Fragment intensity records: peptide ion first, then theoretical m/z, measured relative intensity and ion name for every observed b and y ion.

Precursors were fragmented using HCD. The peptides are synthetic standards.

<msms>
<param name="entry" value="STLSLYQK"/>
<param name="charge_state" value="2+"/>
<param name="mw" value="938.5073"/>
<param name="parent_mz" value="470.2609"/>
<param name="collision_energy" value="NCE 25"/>
<mz_array>852.483 793.409 751.435 665.350 638.351 551.319 502.287 438.235 426.745 389.203 376.221 302.171 275.171 189.087 147.113</mz_array>
<intensity_array>4 1 100 1 89 17 1 16 4 3 16 3 6 45 8</intensity_array>
<label>"y_7" "b_7" "y_6" "b_6" "y_5" "y_4" "b_5" "y_3" "y_7 2+" "b_4" "y_6 2+" "b_3" "y_2" "b_2" "y_1"</label>
</msms>

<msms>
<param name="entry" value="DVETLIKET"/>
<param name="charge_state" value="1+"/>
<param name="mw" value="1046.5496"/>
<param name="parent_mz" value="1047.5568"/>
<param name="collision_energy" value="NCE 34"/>
<mz_array>932.530 928.499 833.461 799.456 704.419 671.361 603.371 558.277 490.287 445.193 377.203 344.145 249.108 215.103 120.066</mz_array>
<intensity_array>1 17 1 1 4 10 4 37 16 100 57 40 2 40 1</intensity_array>
<label>"y_8" "b_8" "y_7" "b_7" "y_6" "b_6" "y_5" "b_5" "y_4" "b_4" "y_3" "b_3" "y_2" "b_2" "y_1"</label>
</msms>

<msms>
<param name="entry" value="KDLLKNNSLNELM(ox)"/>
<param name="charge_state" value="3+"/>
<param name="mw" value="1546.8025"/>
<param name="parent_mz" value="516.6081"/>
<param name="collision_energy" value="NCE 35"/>
<mz_array>1140.637 1026.594 826.478 712.435 691.886 635.344 598.392 570.822 513.801 470.297 457.259 357.213 356.721 279.137 244.129 166.053</mz_array>
<intensity_array>1 4 1 1 2 12 4 8 2 13 2 9 1 10 8 100</intensity_array>
<label>"b_10" "b_9" "b_7" "b_6" "b_12 2+" "b_11 2+" "b_5" "b_10 2+" "b_9 2+" "b_4" "b_8 2+" "b_3" "b_6 2+" "y_2" "b_2" "y_1"</label>
</msms>

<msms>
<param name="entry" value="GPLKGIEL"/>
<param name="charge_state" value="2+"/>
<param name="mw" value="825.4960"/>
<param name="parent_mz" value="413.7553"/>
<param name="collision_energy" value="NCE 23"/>
<mz_array>769.482 695.409 672.429 566.366 559.345 453.282 431.250 396.261 385.245 374.229 348.208 336.718 283.687 268.166 261.145 155.081 132.102</mz_array>
<intensity_array>1 100 29 39 15 3 1 9 17 1 20 1 2 8 8 17 73</intensity_array>
<label>"y_7" "b_7" "y_6" "b_6" "y_5" "b_5" "y_4" "b_4" "y_7 2+" "y_3" "b_7 2+" "y_6 2+" "b_6 2+" "b_3" "y_2" "b_2" "y_1"</label>
</msms>

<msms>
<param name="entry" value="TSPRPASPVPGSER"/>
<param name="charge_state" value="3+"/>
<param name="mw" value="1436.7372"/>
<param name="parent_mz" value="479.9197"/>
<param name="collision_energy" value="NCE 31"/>
<mz_array>893.484 697.363 668.852 625.336 545.268 448.215 442.241 397.711 391.194 371.198 349.185 273.138 189.087 175.119</mz_array>
<intensity_array>14 28 2 31 100 12 2 11 2 2 2 43 10 12</intensity_array>
<label>"b_9" "b_7" "y_13 2+" "y_12 2+" "y_5" "y_4" "b_4" "b_8 2+" "y_3" "y_7 2+" "b_7 2+" "y_5 2+" "b_2" "y_1"</label>
</msms>

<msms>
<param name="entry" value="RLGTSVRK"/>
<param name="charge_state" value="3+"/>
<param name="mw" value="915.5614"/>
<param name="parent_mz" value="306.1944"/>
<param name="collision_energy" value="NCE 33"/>
<mz_array>489.314 428.262 402.282 327.214 303.214 270.192 245.161 147.113</mz_array>
<intensity_array>81 25 58 100 38 93 9 100</intensity_array>
<label>"y_4" "b_4" "y_3" "b_3" "y_2" "b_2" "y_4 2+" "y_1"</label>
</msms>

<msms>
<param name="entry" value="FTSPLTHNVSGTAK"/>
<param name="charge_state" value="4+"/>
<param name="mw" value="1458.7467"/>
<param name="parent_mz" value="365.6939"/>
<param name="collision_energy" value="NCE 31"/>
<mz_array>676.362 546.292 463.251 457.738 407.214 376.219 336.155 319.198 249.123 218.150 147.113</mz_array>
<intensity_array>32 15 58 16 15 76 15 26 59 83 100</intensity_array>
<label>"y_7" "b_5" "y_5" "y_9 2+" "y_8 2+" "y_4" "b_3" "y_3" "b_2" "y_2" "y_1"</label>
</msms>

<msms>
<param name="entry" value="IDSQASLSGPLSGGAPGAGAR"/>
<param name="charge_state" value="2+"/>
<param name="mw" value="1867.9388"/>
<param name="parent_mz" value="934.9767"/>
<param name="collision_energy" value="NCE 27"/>
<mz_array>1341.664 1267.675 1156.584 1154.591 1067.559 1010.538 802.394 800.401 715.362 713.376 713.369 656.347 634.341 602.278 599.326 528.289 515.246 316.150 303.178 175.119</mz_array>
<intensity_array>7 33 5 100 72 52 8 27 10 27 27 10 3 22 6 51 6 8 7 4</intensity_array>
<label>"b_15" "y_15" "b_12" "y_14" "y_13" "y_12" "b_8" "y_10" "b_7" "y_17 2+" "y_9" "y_8" "y_15 2+" "b_6" "y_7" "y_6" "b_5" "b_3" "y_3" "y_1"</label>
</msms>

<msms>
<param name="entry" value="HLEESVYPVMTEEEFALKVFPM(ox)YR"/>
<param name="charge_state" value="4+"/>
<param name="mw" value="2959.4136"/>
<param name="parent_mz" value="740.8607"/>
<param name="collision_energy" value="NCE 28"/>
<mz_array>1133.550 1054.520 1052.018 1003.492 956.502 955.452 953.958 888.437 858.399 837.913 828.407 773.392 756.036 729.339 708.871 701.681 695.336 644.350 636.307 596.267 593.284 582.270 527.764 509.235 478.230 429.703 251.150 243.112 175.119</mz_array>
<intensity_array>7 18 75 25 8 7 99 61 98 32 14 18 21 18 10 85 100 9 5 19 5 14 4 4 21 14 8 7 3</intensity_array>
<label>"y_18 2+" "b_9" "y_17 2+" "y_16 2+" "y_7" "b_8" "y_15 2+" "y_14 2+" "b_7" "y_13 2+" "y_6" "y_12 2+" "y_18 3+" "y_5" "y_11 2+" "y_17 3+" "b_6" "y_10 2+" "y_15 3+" "b_5" "b_10 2+" "y_4" "b_9 2+" "b_4" "b_8 2+" "b_7 2+" "b_2" "y_3 2+" "y_1"</label>
</msms>

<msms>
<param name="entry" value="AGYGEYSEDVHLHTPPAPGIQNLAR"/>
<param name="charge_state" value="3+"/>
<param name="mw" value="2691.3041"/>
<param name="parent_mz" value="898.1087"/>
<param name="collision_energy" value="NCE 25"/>
<mz_array>1559.676 1321.570 1234.690 1201.098 1172.588 1133.643 1108.066 1026.535 918.497 912.913 868.500 860.984 780.342 729.818 617.849 567.325 478.193 292.129</mz_array>
<intensity_array>18 8 7 22 15 36 44 32 8 9 11 16 27 8 9 100 16 10</intensity_array>
<label>"b_14" "b_12" "y_12" "y_22 2+" "y_21 2+" "y_11" "y_20 2+" "y_19 2+" "y_17 2+" "b_17 2+" "y_8" "y_16 2+" "b_14 2+" "b_13 2+" "y_12 2+" "y_11 2+" "b_5" "b_3"</label>
</msms>

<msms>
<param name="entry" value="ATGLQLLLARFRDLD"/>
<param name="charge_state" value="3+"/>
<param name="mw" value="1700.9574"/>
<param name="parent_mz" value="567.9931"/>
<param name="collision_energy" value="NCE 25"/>
<mz_array>815.967 784.967 765.444 736.933 728.425 697.424 680.391 665.325 616.362 584.340 559.819 503.277 471.256 446.735 411.217 343.198 247.129 230.114 173.092 134.045</mz_array>
<intensity_array>8 1 100 10 1 1 41 1 21 1 10 6 1 2 1 3 1 2 23 1</intensity_array>
<label>"y_14 2+" "b_14 2+" "y_13 2+" "y_12 2+" "b_13 2+" "b_7" "y_11 2+" "y_5" "y_10 2+" "b_6" "y_9 2+" "y_8 2+" "b_5" "y_7 2+" "y_6 2+" "b_4" "y_2" "b_3" "b_2" "y_1"</label>
</msms>

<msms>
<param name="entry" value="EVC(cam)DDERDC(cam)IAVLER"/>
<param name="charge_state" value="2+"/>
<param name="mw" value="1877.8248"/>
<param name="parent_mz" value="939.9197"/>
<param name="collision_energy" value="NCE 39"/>
<mz_array>975.493 860.466 688.335 630.822 587.351 566.301 516.314 417.246 229.118 175.119</mz_array>
<intensity_array>22 19 8 41 25 27 7 9 11 100</intensity_array>
<label>"y_8" "y_7" "y_11 2+" "y_10 2+" "y_5" "y_9 2+" "y_4" "y_3" "b_2" "y_1"</label>
</msms>